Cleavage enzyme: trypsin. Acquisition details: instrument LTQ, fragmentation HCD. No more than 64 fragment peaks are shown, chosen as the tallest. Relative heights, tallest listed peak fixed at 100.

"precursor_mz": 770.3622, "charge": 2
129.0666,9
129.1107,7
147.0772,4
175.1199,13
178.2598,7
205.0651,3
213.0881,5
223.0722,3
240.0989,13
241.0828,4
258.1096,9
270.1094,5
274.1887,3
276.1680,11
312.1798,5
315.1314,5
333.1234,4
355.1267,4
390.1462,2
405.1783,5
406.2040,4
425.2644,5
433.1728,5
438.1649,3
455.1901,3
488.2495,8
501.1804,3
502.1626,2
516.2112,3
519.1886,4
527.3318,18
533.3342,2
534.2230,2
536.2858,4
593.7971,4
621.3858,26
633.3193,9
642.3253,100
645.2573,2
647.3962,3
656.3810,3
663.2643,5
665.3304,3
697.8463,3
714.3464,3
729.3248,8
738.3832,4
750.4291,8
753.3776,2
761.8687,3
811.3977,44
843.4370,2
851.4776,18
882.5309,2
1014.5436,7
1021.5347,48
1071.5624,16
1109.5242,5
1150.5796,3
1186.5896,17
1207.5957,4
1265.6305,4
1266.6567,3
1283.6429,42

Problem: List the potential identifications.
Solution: GM(ox)QGEPLPPEPDTR
Certainty: firm, 99%

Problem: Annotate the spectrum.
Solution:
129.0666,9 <?>
129.1107,7 <?>
147.0772,4 <?>
175.1199,13 <y1>
178.2598,7 <?>
205.0651,3 <b2>
213.0881,5 <?>
223.0722,3 <?>
240.0989,13 <?>
241.0828,4 <?>
258.1096,9 <?>
270.1094,5 <?>
274.1887,3 <?>
276.1680,11 <y2>
312.1798,5 <?>
315.1314,5 <int. QGE>
333.1234,4 <b3>
355.1267,4 <?>
390.1462,2 <b4>
405.1783,5 <?>
406.2040,4 <y7^2>
425.2644,5 <?>
433.1728,5 <?>
438.1649,3 <?>
455.1901,3 <b5-CH4SO>
488.2495,8 <y4>
501.1804,3 <b5-H2O>
502.1626,2 <b5-NH3>
516.2112,3 <?>
519.1886,4 <b5>
527.3318,18 <?>
533.3342,2 <?>
534.2230,2 <?>
536.2858,4 <?>
593.7971,4 <?>
621.3858,26 <?>
633.3193,9 <?>
642.3253,100 <?>
645.2573,2 <?>
647.3962,3 <?>
656.3810,3 <?>
663.2643,5 <?>
665.3304,3 <b7-CH4SO>
697.8463,3 <?>
714.3464,3 <y6>
729.3248,8 <b7>
738.3832,4 <?>
750.4291,8 <?>
753.3776,2 <?>
761.8687,3 <?>
811.3977,44 <y7>
843.4370,2 <?>
851.4776,18 <?>
882.5309,2 <?>
1014.5436,7 <?>
1021.5347,48 <y9>
1071.5624,16 <?>
1109.5242,5 <?>
1150.5796,3 <y10>
1186.5896,17 <?>
1207.5957,4 <y11>
1265.6305,4 <?>
1266.6567,3 <?>
1283.6429,42 <?>